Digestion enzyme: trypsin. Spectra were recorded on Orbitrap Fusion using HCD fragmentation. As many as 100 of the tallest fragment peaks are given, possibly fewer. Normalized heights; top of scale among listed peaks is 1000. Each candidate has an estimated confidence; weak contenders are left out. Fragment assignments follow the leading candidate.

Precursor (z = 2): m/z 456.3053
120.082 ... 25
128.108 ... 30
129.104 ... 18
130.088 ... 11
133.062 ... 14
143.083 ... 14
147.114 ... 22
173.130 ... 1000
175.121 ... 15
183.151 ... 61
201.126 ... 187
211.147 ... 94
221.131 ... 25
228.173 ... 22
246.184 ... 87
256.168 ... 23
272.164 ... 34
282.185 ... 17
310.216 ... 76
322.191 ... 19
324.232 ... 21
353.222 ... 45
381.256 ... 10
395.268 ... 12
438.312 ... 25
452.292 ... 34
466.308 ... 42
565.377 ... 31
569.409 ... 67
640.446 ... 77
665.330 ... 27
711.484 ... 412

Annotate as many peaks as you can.
147.114: y1, 246.184: y2, 569.409: y5, 640.446: y6, 711.484: y7, 201.126: b2, 272.164: b3, 129.104: y1-18, 130.088: y1-17, 228.173: y2-18, 438.312: y4-18, 173.130: a2, 143.083: internal AA, 183.151: internal LP-28, 211.147: internal LP, 256.168: internal IAA, 282.185: internal ALP, 310.216: internal PIV, 324.232: internal LPI, 353.222: internal AALP, 395.268: internal ALPI

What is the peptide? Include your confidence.
SIAALPIVK - confident, 99%

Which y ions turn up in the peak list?
y1, y2, y5, y6 and y7.